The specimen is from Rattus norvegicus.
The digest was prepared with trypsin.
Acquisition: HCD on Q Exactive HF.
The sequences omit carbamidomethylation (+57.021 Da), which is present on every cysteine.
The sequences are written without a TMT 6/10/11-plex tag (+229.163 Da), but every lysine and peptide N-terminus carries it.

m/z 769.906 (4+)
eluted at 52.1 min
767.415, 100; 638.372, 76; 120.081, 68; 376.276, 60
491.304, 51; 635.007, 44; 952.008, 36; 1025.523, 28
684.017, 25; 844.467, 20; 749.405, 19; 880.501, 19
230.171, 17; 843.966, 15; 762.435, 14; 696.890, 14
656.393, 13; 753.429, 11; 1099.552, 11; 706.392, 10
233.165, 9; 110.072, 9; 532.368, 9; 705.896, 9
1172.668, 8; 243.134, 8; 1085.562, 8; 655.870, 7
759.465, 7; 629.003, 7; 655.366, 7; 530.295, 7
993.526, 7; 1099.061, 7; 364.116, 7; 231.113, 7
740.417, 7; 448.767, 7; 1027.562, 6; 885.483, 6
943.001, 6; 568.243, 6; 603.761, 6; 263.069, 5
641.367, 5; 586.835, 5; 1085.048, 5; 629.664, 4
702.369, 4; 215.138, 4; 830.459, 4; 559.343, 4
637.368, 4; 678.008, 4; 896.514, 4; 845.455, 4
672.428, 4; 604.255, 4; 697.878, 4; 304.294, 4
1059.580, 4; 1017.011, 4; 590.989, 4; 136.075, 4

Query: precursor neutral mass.
That works out to 3075.595 Da: (m/z − 1.00728) × 4.

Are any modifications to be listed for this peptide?
Yes, it carries oxidation on M15.

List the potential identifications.
VVMLSHYIHTLYTDM[Oxidation]FIEFDK (99%)

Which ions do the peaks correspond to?
- 110.072: imm. H
- 120.081: imm. F
- 136.075: imm. Y
- 215.138: int TL
- 230.171: tag ion
- 243.134: int IE
- 263.069: int DM[Oxidation]
- 364.116: int TDM[Oxidation]
- 376.276: y1
- 448.767: b6++
- 491.304: y2
- 530.295: b7++
- 559.343: b3
- 586.835: b8++
- 635.007: b14+++
- 638.372: y3
- 655.366: b9++
- 655.870: b9++ M+1
- 672.428: b4
- 684.017: b15+++
- 696.890: b10-H2O++
- 705.896: b10++
- 706.392: b10++ M+1
- 749.405: y4-H2O
- 753.429: b11-H2O++
- 759.465: b5
- 762.435: b11++
- 767.415: y4
- 843.966: b12++
- 844.467: b12++ M+1
- 880.501: y5
- 885.483: b13-H2O++
- 896.514: b6
- 943.001: b14-H2O++
- 952.008: b14++
- 1025.523: b15++
- 1027.562: y6
- 1059.580: b7
- 1099.061: b16++
- 1172.668: b8